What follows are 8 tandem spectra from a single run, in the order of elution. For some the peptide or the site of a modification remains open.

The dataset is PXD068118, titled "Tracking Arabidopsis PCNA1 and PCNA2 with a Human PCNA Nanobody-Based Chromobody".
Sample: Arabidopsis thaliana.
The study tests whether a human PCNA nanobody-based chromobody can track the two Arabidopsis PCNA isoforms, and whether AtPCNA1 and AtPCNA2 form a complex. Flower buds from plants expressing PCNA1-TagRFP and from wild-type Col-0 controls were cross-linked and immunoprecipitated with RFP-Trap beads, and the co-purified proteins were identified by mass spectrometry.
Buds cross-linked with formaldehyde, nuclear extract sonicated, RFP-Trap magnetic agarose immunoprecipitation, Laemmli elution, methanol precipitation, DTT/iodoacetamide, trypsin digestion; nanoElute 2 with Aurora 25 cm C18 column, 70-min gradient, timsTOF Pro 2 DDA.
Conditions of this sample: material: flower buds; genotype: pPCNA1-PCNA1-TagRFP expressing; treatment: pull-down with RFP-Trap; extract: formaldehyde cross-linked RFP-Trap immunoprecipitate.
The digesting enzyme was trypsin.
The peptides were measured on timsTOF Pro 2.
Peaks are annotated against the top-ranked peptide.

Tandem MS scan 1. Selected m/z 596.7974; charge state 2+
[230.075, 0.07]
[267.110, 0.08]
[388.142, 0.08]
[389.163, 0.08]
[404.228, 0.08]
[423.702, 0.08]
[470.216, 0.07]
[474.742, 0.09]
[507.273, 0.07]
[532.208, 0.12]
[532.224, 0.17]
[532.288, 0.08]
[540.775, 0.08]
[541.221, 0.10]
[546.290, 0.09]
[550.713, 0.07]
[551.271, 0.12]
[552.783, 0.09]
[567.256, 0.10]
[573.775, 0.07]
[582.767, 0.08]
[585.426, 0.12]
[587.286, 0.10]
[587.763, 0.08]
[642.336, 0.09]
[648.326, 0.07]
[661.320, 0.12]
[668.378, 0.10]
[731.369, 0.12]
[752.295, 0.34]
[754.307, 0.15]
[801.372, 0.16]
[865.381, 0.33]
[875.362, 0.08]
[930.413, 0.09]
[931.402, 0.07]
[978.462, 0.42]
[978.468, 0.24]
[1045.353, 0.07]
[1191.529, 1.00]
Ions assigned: -
Sequence: no peptide assigned

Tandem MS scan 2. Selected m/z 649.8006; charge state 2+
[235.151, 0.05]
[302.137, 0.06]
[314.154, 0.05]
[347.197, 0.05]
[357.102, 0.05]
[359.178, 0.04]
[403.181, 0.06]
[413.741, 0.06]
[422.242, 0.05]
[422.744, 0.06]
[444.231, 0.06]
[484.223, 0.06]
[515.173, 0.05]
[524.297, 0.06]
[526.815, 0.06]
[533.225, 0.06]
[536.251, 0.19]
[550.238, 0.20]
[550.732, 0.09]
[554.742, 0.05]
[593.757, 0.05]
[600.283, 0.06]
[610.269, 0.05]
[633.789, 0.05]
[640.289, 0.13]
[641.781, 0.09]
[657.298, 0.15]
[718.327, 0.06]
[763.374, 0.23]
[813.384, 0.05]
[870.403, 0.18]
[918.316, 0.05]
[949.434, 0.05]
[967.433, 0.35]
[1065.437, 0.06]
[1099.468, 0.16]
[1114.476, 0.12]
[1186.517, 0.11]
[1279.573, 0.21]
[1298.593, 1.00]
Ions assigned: [(536.25, "y5"), (763.37, "y7 +NL"), (967.43, "y9 +GM(+15.99)"), (484.22, "y9(2+)"), (1065.44, "b10"), (949.43, "y9-H2O"), (314.15, "b3-H2O"), (1298.59, "p")]
Sequence: LSMGM(+15.99)NLGNMSK (confidence 75%)

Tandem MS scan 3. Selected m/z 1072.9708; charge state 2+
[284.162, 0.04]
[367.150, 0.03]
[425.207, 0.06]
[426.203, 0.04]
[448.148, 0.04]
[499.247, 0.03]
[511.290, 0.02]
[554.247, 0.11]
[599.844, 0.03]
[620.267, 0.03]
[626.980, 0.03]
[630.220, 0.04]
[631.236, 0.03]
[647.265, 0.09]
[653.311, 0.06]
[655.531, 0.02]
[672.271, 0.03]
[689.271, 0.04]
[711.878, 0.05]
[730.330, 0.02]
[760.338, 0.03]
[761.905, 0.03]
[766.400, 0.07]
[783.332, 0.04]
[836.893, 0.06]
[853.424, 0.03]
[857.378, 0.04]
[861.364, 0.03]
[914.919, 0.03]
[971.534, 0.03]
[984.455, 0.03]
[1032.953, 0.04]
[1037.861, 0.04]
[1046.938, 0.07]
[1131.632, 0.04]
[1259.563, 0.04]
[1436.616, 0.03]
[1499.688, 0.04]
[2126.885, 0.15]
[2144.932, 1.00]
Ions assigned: [(425.21, "y3 +DYK"), (554.25, "y4 +E"), (653.31, "y5 +V"), (766.40, "y6 +L"), (647.27, "b6"), (760.34, "b7 +L"), (857.38, "b8-H2O"), (2144.93, "p")]
Sequence: TSQNSELN(+0.98)NM(+15.99)QDLVEDYK (confidence 25%) / TSQNSELNN(+0.98)M(+15.99)QDLVEDYK (confidence 25%) / TSQNSELNNM(+15.99)QDLVEDYK with an M+1 precursor (confidence 20%) / TSQNSELNNM(+15.99)Q(+0.98)DLVEDYK (confidence 15%)
From protein: Keratin, type II cytoskeletal 2 epidermal (KRT2, P35908)
Protein's organism: Homo sapiens

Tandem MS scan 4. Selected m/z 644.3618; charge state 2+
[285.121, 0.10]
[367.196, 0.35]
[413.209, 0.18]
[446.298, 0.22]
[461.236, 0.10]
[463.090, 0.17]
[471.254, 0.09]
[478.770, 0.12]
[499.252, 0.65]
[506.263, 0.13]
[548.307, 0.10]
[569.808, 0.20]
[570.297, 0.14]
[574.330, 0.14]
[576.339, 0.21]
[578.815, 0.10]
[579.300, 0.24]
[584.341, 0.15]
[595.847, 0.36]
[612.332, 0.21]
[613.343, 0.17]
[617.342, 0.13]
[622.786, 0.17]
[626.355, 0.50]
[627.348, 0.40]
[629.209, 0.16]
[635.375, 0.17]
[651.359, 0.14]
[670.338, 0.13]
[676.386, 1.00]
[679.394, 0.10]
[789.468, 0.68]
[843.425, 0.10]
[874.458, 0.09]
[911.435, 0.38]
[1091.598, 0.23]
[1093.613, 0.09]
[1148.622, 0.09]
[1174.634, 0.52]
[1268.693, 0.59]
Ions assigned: [(446.30, "y4"), (676.39, "y6 +TE"), (789.47, "y7 +I"), (1091.60, "y10 +STN"), (1148.62, "y11 +G"), (499.25, "b5"), (612.33, "b6 +I"), (367.20, "b4-H2O"), (911.44, "b9-H2O"), (471.25, "a5"), (584.34, "a6")]
Sequence: (+26.02)-IGSTNITESIVK (confidence 35%)

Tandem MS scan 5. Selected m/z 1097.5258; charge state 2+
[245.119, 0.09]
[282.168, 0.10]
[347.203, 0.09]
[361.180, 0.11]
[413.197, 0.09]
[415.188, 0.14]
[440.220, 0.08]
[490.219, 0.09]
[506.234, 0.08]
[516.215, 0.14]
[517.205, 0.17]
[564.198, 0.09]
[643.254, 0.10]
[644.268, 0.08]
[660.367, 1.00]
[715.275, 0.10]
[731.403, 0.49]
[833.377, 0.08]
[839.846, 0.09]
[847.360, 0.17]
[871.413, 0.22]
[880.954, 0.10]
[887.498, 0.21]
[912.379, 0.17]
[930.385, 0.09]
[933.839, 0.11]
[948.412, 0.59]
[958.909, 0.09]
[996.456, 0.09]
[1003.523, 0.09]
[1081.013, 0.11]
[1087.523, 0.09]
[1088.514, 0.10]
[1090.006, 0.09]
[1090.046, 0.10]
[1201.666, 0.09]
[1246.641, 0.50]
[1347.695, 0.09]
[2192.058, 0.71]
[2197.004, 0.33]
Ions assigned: [(660.37, "y6"), (731.40, "y7 +A"), (887.50, "y9 +GV"), (1246.64, "y12 +PFN(+0.98)"), (1347.70, "y13 +T"), (847.36, "b8"), (948.41, "b9 +T"), (516.22, "b5-H2O"), (644.27, "b6-H2O"), (1088.51, "p-H2O(2+)")]
Sequence: DMSTVQNATPFN(+0.98)GVAPSTTVR (confidence 85%)
Calculated mass: 2193.0372 Da
Bond coverage: 5 of 20

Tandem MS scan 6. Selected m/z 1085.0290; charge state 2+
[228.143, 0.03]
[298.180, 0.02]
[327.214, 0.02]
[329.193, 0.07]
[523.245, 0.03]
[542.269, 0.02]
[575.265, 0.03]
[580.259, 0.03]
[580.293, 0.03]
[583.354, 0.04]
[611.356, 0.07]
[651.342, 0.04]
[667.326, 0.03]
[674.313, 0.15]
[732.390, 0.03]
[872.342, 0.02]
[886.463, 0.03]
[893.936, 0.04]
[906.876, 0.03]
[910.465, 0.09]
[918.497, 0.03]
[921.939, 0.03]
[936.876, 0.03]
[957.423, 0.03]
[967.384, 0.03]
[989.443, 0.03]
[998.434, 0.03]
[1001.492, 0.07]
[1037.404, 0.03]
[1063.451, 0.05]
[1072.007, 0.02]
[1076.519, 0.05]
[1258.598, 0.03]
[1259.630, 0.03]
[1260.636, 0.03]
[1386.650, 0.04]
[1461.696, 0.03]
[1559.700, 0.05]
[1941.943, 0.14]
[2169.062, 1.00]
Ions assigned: [(329.19, "y3 +PGR"), (674.31, "y6 +EDT"), (886.46, "y8 +LV"), (1001.49, "y9 +D"), (1258.60, "y11 +WA"), (1386.65, "y12 +Q"), (921.94, "y17(2+)"), (1941.94, "y18 +V"), (611.36, "b6"), (651.34, "b7-NH3"), (583.35, "a6"), (1076.52, "p-NH3(2+)"), (2169.06, "p")]
Sequence: NIVGNIGDQWADLVEDTPGR (confidence 90%)
Calculated mass: 2168.0498 Da
Bond coverage: 9 of 19
Termini: one end was not made by the enzyme

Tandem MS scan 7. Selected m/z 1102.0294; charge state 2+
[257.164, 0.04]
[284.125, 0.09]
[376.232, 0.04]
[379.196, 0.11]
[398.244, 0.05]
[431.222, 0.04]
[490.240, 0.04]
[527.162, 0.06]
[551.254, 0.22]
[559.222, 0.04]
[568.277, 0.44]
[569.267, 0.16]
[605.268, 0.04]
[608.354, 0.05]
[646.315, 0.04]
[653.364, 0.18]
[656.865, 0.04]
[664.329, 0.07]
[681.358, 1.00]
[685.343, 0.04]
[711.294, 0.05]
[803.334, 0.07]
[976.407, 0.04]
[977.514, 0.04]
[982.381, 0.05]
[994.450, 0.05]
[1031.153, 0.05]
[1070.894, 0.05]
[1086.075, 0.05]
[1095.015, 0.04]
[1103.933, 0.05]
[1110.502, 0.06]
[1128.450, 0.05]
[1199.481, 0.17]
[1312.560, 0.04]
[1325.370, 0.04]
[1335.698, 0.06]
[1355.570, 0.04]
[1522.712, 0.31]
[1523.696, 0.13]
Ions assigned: [(490.24, "y4"), (605.27, "y5 +D"), (1128.45, "y9"), (1199.48, "y10 +A"), (1312.56, "y11 +I"), (1522.71, "y13 +PI"), (284.13, "b3 +(+26.02)-EGA"), (568.28, "b6 +LGN"), (681.36, "b7 +I"), (803.33, "y7-H2O"), (379.20, "b4-H2O"), (551.25, "b6-NH3"), (664.33, "b7-NH3"), (653.36, "a7")]
Sequence: (+26.02)-EGALGNIPIIAFC(+57.02)DTDSPMR (confidence 40%)

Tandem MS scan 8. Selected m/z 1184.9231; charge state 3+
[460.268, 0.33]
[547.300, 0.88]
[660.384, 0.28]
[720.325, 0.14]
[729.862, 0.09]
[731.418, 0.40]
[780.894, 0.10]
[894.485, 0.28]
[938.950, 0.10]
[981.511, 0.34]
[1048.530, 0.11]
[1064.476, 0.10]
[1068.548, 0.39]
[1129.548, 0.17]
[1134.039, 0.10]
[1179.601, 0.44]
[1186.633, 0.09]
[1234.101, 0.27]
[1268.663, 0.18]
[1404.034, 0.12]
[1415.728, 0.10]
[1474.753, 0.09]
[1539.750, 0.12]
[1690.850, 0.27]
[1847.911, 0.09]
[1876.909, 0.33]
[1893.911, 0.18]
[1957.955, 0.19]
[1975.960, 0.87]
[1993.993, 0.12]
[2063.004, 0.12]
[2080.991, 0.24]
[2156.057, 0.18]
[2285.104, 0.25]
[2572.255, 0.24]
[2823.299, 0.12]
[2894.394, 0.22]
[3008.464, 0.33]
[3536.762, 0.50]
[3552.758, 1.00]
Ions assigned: [(460.27, "y3 +WVR"), (731.42, "y6 +TVA"), (894.49, "y7 +Y"), (981.51, "y8 +S"), (1068.55, "y9 +S"), (1268.66, "y11 +SL"), (1415.73, "y12 +F"), (720.33, "b7"), (1690.85, "b16"), (1993.99, "b19 +CTV"), (2080.99, "b20 +S"), (2285.10, "b22 +GF"), (2572.26, "b25 +SLS"), (729.86, "b14-H2O(2+)"), (1876.91, "b18-H2O"), (938.95, "b18-H2O(2+)"), (1975.96, "b19-H2O"), (2063.00, "b20-H2O"), (1134.04, "b22-H2O(2+)"), (1234.10, "b24-H2O(2+)"), (3552.76, "p")]
Sequence: ESEGGLFKPTDTLTLTCTVSGFSLSSYTVAWVR (confidence 90%)
Calculated mass: 3551.7494 Da
Bond coverage: 11 of 32